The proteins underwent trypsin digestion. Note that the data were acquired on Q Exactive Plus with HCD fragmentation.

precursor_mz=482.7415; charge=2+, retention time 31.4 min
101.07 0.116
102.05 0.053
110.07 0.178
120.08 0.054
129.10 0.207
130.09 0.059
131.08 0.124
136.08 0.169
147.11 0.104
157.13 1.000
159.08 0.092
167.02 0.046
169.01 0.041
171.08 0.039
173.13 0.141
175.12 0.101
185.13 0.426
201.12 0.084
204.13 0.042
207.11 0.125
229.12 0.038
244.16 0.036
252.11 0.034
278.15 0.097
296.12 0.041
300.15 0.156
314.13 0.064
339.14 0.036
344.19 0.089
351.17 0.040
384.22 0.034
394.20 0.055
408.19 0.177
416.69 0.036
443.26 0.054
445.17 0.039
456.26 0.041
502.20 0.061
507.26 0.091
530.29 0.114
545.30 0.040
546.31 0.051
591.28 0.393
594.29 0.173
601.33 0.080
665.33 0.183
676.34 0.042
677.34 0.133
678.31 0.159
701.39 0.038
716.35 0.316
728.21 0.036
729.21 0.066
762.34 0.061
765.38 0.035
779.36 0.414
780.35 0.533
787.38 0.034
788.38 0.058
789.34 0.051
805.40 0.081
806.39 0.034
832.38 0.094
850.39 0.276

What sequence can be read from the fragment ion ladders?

The precursor at m/z 482.7415, charge 2+, has a neutral mass of 963.468 Da.

y series, C-terminal residue first, counted from water plus a proton (19.018):
y1 147.11: +128.09 = K
y2 204.13: +57.02 = G
y3 351.17: +147.04 = M(+15.99)
y4 408.19: +57.02 = G
y5 507.26: +99.07 = V
y6 594.29: +87.03 = S
y7 665.33: +71.04 = A
y8 780.35: +115.02 = D
Between the last y ion and the whole peptide (MH+): 184.13 = tentatively A + L/I, order unknown

The b ladder begins at 1.007 (a proton) and is read from the N-terminus:
b2 185.13: +184.12 = tentatively A + L/I, order unknown
b3 300.15: +115.02 = D

Partial sequence: <184.12>DASVGM(ox)GK.

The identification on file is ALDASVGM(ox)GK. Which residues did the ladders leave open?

184.12 Da is AL, whose residues add up to 184.121.
Total: 963.470 Da calculated, 963.468 Da from the precursor.

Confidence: very high, 99%
Peak assignments:
m/z 157.13: a2
m/z 780.35: y8
m/z 185.13: b2
m/z 716.35: y8-CH4SO
m/z 129.10: y1-H2O
m/z 665.33: y7
m/z 408.19: y4
m/z 594.29: y6
m/z 300.15: b3
m/z 530.29: y6-CH4SO
m/z 147.11: y1
m/z 507.26: y5
m/z 344.19: y4-CH4SO
m/z 601.33: y7-CH4SO
m/z 762.34: y8-H2O
m/z 130.09: y1-NH3
m/z 443.26: y5-CH4SO
m/z 204.13: y2
m/z 351.17: y3